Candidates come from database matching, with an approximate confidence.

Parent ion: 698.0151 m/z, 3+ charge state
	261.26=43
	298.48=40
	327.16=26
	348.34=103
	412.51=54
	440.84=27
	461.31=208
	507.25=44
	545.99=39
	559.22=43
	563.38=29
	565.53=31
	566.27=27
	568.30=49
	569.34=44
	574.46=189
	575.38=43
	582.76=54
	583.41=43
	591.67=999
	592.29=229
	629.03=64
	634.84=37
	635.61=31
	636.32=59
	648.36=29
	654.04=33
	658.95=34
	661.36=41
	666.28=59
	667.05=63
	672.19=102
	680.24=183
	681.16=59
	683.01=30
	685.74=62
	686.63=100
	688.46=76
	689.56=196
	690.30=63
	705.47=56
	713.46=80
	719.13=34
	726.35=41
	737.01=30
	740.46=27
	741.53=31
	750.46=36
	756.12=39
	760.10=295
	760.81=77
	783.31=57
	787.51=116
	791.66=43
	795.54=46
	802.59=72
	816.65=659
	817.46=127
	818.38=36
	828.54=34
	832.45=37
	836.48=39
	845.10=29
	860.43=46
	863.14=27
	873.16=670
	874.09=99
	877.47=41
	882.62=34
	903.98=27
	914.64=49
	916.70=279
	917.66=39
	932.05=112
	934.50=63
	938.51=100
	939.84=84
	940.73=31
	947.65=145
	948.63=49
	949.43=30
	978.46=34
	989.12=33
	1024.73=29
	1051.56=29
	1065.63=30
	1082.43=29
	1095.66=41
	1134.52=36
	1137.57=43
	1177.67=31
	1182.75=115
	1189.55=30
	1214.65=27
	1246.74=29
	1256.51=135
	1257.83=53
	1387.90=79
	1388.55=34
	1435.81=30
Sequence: VVGAIQVTDEDEMMLISNK (confidence 99%)
Mass error: +0.3 ppm | Precursor neutral mass: 2091.023 Da
Assignments: y2 +NK 261.26; y3 +S 348.34; y4 +I 461.31; y5 +L 574.46; y6 +M 705.47; y7 +M 836.48; y12++ 713.46; b4 327.16; b6 +IQ 568.30; b12 1256.51; b14++ +MM 760.10; b15++ +L 816.65; b16++ +I 873.16; b17++ +S 916.70; y17-H2O++ 938.51; y17++ or y8-H2O 947.65; y5 isotope 575.38

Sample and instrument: The study covers Bathymodiolus thermophilus and Bathymodiolus azoricus. Recorded for this sample: material: gill tissue. The digest was prepared with trypsin. Expect fragment mass errors of up to 0.5 m/z.